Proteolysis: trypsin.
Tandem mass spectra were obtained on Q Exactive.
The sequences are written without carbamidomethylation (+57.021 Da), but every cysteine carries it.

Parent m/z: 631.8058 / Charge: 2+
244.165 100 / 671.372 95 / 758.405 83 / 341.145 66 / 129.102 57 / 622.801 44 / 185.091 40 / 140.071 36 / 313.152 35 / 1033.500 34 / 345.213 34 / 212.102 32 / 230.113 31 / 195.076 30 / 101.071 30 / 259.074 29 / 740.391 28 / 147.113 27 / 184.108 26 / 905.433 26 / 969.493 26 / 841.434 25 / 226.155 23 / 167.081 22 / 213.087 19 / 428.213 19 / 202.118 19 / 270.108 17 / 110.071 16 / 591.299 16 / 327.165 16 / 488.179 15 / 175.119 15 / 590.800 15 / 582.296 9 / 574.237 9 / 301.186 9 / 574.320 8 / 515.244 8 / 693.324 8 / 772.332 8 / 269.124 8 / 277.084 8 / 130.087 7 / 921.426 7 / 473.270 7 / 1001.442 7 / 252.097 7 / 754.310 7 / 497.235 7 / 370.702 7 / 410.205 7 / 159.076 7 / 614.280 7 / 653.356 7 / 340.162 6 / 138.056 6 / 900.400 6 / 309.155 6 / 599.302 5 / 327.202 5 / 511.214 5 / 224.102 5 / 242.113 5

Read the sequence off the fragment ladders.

Charge 2+ and m/z 631.8058 put the neutral mass of the precursor at 1261.597 Da.

y series (read from the C-terminus; start 19.018, water plus a proton):
y1 147.113: +128.095 = K
y2 244.165: +97.052 = P
y3 345.213: +101.048 = T
y4 473.270: +128.057 = Q
y5 574.320: +101.050 = T
y6 671.372: +97.052 = P
y7 758.405: +87.033 = S
y8 905.433: +147.028 = M(+15.99)
y? 1033.500: +128.067 = a gap (could be Q, or A + G, in either order)
Delta (MH+ - last y): 229.10 = a gap (could be Q + T, in either order)

Together the steps give {229.10}{128.067}M[+15.9949]SPTQTPK, with each open stretch written as its mass.

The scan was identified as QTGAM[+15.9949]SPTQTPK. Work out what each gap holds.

QT weighs 229.106, for the gap of 229.10.
GA weighs 128.059, for the gap of 128.067.
Its calculated mass is 1261.597 Da, and the precursor gives 1261.597.

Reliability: 99%
Peaks accounted for:
m/z 101.071: a1
m/z 129.102: y1-H2O
m/z 130.087: y1-NH3
m/z 147.113: y1
m/z 159.076: internal TG
m/z 167.081: internal SP-H2O
m/z 185.091: internal SP
m/z 202.118: a2
m/z 212.102: b2-H2O
m/z 213.087: b2-NH3
m/z 226.155: y2-H2O
m/z 230.113: b2
m/z 244.165: y2
m/z 269.124: b3-H2O
m/z 270.108: b3-NH3
m/z 309.155: internal PTQ-H2O
m/z 327.165: internal PTQ
m/z 327.202: y3-H2O
m/z 340.162: b4-H2O
m/z 341.145: b4-NH3
m/z 345.213: y3
m/z 370.702: y7-H2O^2
m/z 428.213: internal PTQT
m/z 473.270: y4
m/z 488.179: b5-NH3
m/z 574.320: y5
m/z 622.801: prec-H2O^2
m/z 653.356: y6-H2O
m/z 671.372: y6
m/z 740.391: y7-H2O
m/z 758.405: y7
m/z 772.332: b8-H2O
m/z 905.433: y8
m/z 969.493: y10-CH4SO
m/z 1001.442: b10-H2O
m/z 1033.500: y10